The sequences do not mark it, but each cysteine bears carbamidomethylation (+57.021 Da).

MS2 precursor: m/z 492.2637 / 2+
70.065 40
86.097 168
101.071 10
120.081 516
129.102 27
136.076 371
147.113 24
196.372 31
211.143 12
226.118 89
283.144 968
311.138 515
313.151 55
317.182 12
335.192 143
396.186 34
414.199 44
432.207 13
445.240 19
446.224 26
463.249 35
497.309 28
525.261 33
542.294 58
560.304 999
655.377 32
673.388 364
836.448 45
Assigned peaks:
147.11	y1
335.19	y3
463.25	y4
560.30	y5
673.39	y6
836.45	y7
311.14	b2
129.10	y1-H2O
317.18	y3-H2O
445.24	y4-H2O
446.22	y4-NH3
542.29	y5-H2O
655.38	y6-H2O
283.14	a2
211.14	internal-IP
226.12	internal-PQ
313.15	internal-PQS
414.20	internal-PQST
70.07	immonium P
86.10	immonium L/I
101.07	immonium Q
120.08	immonium F
136.08	immonium Y
Proposed sequence: FYIPQSTK
Chance of being right: 0.99
Other contenders: nothing close
Mods: none; Molecular formula: C47H70N10O13; Mass error: +0.5 ppm; Intensity explained: 97%; Backbone bonds with an ion: 6 of 7; Protein's organism: Sordaria macrospora; Order taken from the database: S6-T7

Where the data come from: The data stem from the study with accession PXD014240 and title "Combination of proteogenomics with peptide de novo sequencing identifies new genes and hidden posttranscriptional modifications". Sample source (organism): Sordaria macrospora. Sample conditions: strain: R19027 (wild type); genotype: wild type; genome: PRJNA391581; material: mycelium; time: 7 days; medium: BMM liquid medium; method: trypsin digestion, pH 8. Protein cleavage by trypsin.